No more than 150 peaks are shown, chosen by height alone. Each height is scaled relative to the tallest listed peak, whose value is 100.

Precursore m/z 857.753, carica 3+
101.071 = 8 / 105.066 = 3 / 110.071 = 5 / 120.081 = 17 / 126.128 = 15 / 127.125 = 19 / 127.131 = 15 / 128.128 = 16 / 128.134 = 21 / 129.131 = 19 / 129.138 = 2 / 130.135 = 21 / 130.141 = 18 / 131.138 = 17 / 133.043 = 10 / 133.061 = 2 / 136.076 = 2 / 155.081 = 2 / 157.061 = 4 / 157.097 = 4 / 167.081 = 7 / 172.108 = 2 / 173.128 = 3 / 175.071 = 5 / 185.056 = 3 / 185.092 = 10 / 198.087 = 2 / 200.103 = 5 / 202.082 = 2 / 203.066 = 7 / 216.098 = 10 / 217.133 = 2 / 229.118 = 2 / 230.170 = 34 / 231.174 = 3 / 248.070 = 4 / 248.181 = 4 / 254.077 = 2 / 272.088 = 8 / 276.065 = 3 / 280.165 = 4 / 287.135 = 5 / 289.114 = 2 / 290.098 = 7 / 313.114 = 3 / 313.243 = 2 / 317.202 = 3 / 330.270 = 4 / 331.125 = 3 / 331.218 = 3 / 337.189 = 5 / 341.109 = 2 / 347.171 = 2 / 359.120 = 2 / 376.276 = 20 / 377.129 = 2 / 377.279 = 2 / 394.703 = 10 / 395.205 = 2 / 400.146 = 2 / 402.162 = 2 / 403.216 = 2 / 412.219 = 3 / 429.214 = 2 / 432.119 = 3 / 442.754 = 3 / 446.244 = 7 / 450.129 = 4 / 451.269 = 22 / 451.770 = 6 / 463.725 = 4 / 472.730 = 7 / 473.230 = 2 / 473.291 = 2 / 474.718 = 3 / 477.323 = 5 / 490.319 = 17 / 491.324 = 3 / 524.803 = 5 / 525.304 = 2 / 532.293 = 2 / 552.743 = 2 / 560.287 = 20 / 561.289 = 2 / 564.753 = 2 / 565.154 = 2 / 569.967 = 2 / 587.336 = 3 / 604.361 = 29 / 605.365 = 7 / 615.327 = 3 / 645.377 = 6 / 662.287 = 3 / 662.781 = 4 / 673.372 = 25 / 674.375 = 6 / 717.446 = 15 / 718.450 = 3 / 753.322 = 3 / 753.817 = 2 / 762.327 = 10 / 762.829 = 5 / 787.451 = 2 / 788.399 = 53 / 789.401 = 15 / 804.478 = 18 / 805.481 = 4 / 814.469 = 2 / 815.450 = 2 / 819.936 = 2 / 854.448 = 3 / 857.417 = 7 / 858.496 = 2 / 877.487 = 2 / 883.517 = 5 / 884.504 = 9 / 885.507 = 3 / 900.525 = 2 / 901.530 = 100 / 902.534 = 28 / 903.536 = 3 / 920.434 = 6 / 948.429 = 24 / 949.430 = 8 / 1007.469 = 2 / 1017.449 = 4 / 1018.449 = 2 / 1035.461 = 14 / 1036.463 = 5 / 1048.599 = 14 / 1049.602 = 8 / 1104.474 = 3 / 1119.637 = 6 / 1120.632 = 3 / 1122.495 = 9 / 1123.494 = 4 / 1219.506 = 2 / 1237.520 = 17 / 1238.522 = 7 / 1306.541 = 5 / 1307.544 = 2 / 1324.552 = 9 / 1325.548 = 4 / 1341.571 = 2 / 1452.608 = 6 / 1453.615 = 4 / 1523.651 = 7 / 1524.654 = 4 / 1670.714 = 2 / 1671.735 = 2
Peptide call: [TMT6plex]-SENLDC[Carbamidomethyl]SSDSQAFPSLNNK[TMT6plex] (confidence 0.99)
Calculated monoisotopic mass: 2570.2324 Da; Bond coverage: 18 of 18; Measured neutral mass: 2570.237 Da; Stretches of unproven order: none
Fragment matches: 101.071 Imm-Q; 120.081 Imm-F; 126.128 reporter ion; 127.125 reporter ion; 127.131 reporter ion; 128.128 reporter ion; 128.134 reporter ion; 129.131 reporter ion; 129.138 reporter ion; 130.135 reporter ion; 130.141 reporter ion; 131.138 reporter ion; 133.043 Imm-C(cam); 157.061 internal-SS-H2O; 157.097 internal-PS-CO; 167.081 internal-PS-H2O; 172.108 internal-QA-CO; 175.071 internal-SS; 185.056 internal-SD-H2O; 185.092 internal-PS; 198.087 internal-SQ-H2O; 200.103 internal-QA; 203.066 internal-SD; 216.098 internal-SQ; 229.118 internal-LD; 230.170 cleaved tag; 231.174 cleaved tag isotope; 248.070 internal-C[Carbamidomethyl]S; 272.088 internal-SSD-H2O; 276.065 internal-DC[Carbamidomethyl]; 287.135 internal-SQA; 290.098 internal-SSD; 313.114 internal-DSQ-H2O; 317.202 b1+; 331.125 internal-DSQ; 347.171 internal-QAF; 376.276 y1+; 377.129 internal-SSDS; 377.279 y1+ isotope; 402.162 internal-DSQA; 412.219 internal-PSLN; 442.754 y6-NH3++; 446.244 b2+; 450.129 internal-DC[Carbamidomethyl]SS; 451.269 y6++; 451.770 y6++ isotope; 473.291 y2-NH3+; 490.319 y2+; 491.324 y2+ isotope; 524.803 y7++; 525.304 y7++ isotope; 532.293 a3+; 560.287 b3+; 561.289 b3+ isotope; 587.336 y3-NH3+; 604.361 y3+; 605.365 y3+ isotope; 645.377 a4+; 673.372 b4+; 674.375 b4+ isotope; 717.446 y4+; 718.450 y4+ isotope; 787.451 y5-NH3+; 788.399 b5+; 789.401 b5+ isotope; 804.478 y5+; 805.481 y5+ isotope; 883.517 y6-H2O+; 884.504 y6-NH3+; 885.507 y6-NH3+ isotope; 901.530 y6+; 902.534 y6+ isotope; 903.536 y6+ 2nd isotope; 920.434 a6+; 948.429 b6+; 949.430 b6+ isotope; 1007.469 a7+; 1017.449 b7-H2O+; 1018.449 b7-H2O+ isotope; 1035.461 b7+; 1036.463 b7+ isotope; 1048.599 y7+; 1049.602 y7+ isotope; 1104.474 b8-H2O+; 1119.637 y8+; 1120.632 y8+ isotope; 1122.495 b8+; 1123.494 b8+ isotope; 1219.506 b9-H2O+; 1237.520 b9+; 1238.522 b9+ isotope; 1306.541 b10-H2O+; 1307.544 b10-H2O+ isotope; 1324.552 b10+; 1325.548 b10+ isotope; 1452.608 b11+; 1453.615 b11+ isotope; 1523.651 b12+; 1524.654 b12+ isotope; 1670.714 b13+

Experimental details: The sample is from Rattus norvegicus. Recorded for this sample: strain: INS-1E; material: cell lysate; medium: Krebs-Ringer bicarbonate HEPES buffer; extract: TiO2 phosphopeptide-enriched; multiplexed conditions: high glucose 16.7 mM and low glucose 2.5 mM at 5, 30 and 60 min. enzyme=trypsin. Instrument = LTQ Orbitrap Elite.